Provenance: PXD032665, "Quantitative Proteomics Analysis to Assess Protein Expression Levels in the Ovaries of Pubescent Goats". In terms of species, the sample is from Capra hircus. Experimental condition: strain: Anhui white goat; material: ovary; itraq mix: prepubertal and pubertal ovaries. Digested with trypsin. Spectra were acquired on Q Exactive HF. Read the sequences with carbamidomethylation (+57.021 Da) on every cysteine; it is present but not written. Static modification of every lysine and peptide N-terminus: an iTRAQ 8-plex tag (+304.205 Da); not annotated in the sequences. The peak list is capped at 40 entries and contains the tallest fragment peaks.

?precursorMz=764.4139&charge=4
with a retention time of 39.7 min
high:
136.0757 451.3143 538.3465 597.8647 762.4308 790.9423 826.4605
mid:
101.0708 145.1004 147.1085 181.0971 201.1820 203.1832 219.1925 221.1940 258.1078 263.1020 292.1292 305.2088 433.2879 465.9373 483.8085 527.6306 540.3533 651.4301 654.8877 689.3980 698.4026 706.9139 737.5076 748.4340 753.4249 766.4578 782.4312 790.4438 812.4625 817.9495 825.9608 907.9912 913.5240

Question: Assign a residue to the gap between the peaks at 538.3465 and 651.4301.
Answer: The distance between the peaks is 113.0836, which fits the residue mass of leucine or isoleucine (L/I), 113.0841.

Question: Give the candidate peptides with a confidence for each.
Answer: KQTIDNSQGAYQEAFNISK (0.99)

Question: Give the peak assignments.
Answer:
136.0757 → imm Y
790.9423 → b9++
826.4605 → b10++
538.3465 → y2
597.8647 → b5++
451.3143 → y1
762.4308 → b8++
654.8877 → b6++
651.4301 → y3
698.4026 → b7++
292.1292 → internal YQ
101.0708 → imm Q
540.3533 → b4++
907.9912 → b11++
258.1078 → internal QE
817.9495 → b10-NH3++
689.3980 → b7-H2O++
782.4312 → b9-NH3++
483.8085 → b3++
753.4249 → b8-H2O++
737.5076 → b1
433.2879 → b2++
305.2088 → tag ion

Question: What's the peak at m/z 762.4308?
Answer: Assignment for m/z 762.4308: b8++, i.e. the first 8 residues (KQTIDNSQ), charge 2+.

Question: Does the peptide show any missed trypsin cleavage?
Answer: 1 left uncut: after K1.